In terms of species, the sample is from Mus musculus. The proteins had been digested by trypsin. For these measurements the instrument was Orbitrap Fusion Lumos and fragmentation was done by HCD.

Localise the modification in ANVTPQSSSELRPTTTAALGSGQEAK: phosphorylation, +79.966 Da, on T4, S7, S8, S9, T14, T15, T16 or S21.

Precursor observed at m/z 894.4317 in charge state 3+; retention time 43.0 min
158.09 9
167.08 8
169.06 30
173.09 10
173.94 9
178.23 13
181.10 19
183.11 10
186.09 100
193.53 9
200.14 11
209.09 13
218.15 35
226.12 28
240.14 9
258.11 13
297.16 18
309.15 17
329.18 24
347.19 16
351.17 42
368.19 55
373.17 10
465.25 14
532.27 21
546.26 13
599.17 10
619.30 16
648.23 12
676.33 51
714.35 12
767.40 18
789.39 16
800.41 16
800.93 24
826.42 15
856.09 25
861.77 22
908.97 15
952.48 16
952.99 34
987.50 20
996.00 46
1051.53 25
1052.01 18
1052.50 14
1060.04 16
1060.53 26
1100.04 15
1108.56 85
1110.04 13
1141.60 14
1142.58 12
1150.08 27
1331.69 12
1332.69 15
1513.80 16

Putting the modification on T4 matches y20++ at 996.00, y21++ at 1060.04 and y22++ at 1108.56; putting it on S7 does not. Supporting ion data: y19++ at 952.48, y20++ at 996.00 and y22++ at 1108.56. Fit: T4, not S8. Placement on T4 fits y19++ at 952.48, y20++ at 996.00 and y22++ at 1108.56; placement on S9 does not. T4 carries the modification: ANVT(ph)PQSSSELRPTTTAALGSGQEAK.

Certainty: 99%
Peaks accounted for: a2+ (158.09) | b2-NH3+ (169.06) | internal-TA (173.09) | b2+ (186.09) | y2-H2O+ (200.14) | y2+ (218.15) | internal-PQ (226.12) | internal-QE (258.11) | y3-H2O+ (329.18) | y3+ (347.19) | b4-H3PO4+ (368.19) | b5-H3PO4+ (465.25) | y5+ (532.27) | y6+ (619.30) | y7+ (676.33) | y16++ (800.93) | parent-H3PO4+++ (861.77) | y18++ (908.97) | y19++ (952.48) | y19++ isotope (952.99) | y20-NH3++ (987.50) | y20++ (996.00) | y21-NH3++ (1051.53) | y21++ (1060.04) | y22-NH3++ (1100.04) | y22++ (1108.56) | y23-H3PO4++ (1150.08) | y14+ (1331.69) | y14+ isotope (1332.69)